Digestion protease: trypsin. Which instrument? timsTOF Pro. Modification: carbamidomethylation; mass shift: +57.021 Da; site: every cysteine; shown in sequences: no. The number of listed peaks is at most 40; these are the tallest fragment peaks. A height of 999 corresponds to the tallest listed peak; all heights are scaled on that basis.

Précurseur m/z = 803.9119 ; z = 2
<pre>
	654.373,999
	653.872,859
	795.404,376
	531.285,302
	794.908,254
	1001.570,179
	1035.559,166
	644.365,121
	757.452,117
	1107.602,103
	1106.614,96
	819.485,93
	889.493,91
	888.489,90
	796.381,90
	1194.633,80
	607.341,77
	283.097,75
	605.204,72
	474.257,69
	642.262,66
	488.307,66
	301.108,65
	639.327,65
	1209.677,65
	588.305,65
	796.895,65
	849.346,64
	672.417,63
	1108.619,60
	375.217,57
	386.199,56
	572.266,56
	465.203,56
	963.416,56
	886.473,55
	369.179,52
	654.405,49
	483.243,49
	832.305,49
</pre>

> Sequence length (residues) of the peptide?
Number of residues: 15.

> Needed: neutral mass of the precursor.
It is 1605.809 Da, since (m/z − 1.00728) × 2 gives that value.

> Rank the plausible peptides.
  QGDISASEFLALVEK 0.99

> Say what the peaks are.
b3-H2O at 283.097, b3 at 301.108, y3 at 375.217, y4 at 488.307, b6 at 572.266, y11-H2O²⁺ at 588.305, b7-NH3 at 642.262, y12²⁺ at 653.872, y12²⁺ iso1 at 654.373, y6-H2O at 654.405, y6 at 672.417, precursor-H2O²⁺ at 794.908, precursor-NH3²⁺ at 795.404, y7 at 819.485, y9 at 1035.559, y10 at 1106.614

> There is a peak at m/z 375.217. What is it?
The identity of the m/z 375.217 peak is y3: the last 3 residues (VEK), charge 1+.

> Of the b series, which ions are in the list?
b3 and b6.

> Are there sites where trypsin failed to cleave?
It has none.